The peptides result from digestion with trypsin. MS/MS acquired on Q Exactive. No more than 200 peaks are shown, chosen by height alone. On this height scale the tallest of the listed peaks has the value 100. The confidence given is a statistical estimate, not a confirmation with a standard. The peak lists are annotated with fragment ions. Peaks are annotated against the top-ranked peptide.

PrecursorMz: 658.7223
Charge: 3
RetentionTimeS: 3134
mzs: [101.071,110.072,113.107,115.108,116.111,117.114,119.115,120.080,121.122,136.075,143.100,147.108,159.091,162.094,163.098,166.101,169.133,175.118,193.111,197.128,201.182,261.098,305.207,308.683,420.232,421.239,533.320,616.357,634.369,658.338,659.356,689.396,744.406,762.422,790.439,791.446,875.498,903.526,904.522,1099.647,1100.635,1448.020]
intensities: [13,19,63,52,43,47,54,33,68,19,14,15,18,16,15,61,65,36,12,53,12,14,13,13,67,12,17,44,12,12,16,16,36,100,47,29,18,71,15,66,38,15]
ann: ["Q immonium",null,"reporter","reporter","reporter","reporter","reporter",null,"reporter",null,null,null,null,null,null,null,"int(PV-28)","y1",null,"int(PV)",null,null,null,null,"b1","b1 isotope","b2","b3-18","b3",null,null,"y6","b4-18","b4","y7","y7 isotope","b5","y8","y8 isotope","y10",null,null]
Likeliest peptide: [iTRAQ8plex]-DLTQLPVITSNTIVR
Estimated probability: 0.99
Lower-ranked matches: -
Modifications: an iTRAQ 8-plex tag on the N-terminus; Precursor error: -0.7 ppm; Explained intensity: 75%; Cleavages seen: 9 of 14; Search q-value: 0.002